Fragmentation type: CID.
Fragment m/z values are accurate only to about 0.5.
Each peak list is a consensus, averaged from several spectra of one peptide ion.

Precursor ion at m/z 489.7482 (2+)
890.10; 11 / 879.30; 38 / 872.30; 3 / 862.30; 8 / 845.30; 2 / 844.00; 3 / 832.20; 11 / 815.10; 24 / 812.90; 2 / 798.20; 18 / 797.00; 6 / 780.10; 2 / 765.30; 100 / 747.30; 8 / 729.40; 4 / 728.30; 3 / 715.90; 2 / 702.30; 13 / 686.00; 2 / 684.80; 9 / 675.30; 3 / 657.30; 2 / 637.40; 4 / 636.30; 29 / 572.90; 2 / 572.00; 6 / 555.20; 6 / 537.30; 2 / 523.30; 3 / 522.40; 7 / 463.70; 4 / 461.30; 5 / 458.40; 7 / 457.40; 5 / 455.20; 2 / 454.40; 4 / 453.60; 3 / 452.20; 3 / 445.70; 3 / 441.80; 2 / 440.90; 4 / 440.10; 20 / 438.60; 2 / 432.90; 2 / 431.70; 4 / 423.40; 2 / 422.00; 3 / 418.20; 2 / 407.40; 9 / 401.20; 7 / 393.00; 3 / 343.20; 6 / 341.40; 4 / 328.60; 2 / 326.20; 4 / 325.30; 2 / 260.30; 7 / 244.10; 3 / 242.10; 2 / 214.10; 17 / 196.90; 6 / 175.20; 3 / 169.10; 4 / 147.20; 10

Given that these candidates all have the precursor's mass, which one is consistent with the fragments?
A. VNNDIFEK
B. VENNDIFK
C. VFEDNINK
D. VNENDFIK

D, VNENDFIK. Matched b and y ions by option: 9 for A, 10 for B, 4 for C and 13 for D.

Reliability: 99%
Identified fragments:
ion	m/z
y1	147.20
y2	260.30
y3	407.40
y4	522.40
y5	636.30
y6	765.30
y7	879.30
b2	214.10
b3	343.20
b7	832.20
y2-H2O	242.10
y6-H2O	747.30
y7-NH3	862.30
b3-NH3	326.20
b5-NH3	555.20
b6-NH3	702.30
b4-NH3 or y7++	440.10
y4 M+1	523.30
y5 M+1	637.40